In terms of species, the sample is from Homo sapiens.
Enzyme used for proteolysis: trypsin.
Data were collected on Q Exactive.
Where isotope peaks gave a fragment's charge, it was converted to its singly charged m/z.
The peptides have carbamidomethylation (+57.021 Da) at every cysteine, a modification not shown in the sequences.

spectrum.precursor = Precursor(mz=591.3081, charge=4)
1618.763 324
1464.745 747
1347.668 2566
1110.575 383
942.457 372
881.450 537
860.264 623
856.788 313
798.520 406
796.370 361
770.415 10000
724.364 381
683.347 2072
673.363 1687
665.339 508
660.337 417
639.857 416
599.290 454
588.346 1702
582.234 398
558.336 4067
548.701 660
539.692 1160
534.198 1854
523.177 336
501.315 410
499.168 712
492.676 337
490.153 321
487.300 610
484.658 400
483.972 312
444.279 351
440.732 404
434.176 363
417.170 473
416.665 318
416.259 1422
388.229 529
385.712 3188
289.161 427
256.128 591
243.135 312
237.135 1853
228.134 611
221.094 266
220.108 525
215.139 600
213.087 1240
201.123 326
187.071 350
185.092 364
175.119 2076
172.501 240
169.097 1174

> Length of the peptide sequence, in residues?
Its length is 23 residues.

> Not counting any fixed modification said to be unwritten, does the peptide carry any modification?
No modification to report.

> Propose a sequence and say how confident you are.
EGLGDRGEKPASPAVQPDAALQR
Probability: 99%

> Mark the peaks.
- 169.097: internal PA
- 175.119: y1
- 185.092: internal SP
- 187.071: b2
- 213.087: internal PD
- 228.134: internal VQ
- 256.128: internal PAS
- 385.712: y7^2+
- 416.259: y3
- 440.732: y8-H2O^2+
- 487.300: y4
- 558.336: y5
- 673.363: y6
- 683.347: b14^2+
- 724.364: b15-NH3^2+
- 770.415: y7
- 881.450: y8-NH3
- 942.457: b9
- 1347.668: b14-H2O
- 1464.745: b15

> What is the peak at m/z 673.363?
The ion y6 gives the peak at m/z 673.363; it corresponds to the last 6 residues (DAALQR), charge 1+.

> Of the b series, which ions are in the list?
b2, b9, b14 and b15.

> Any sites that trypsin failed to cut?
Missed cleavages: 1; C-terminal to R6.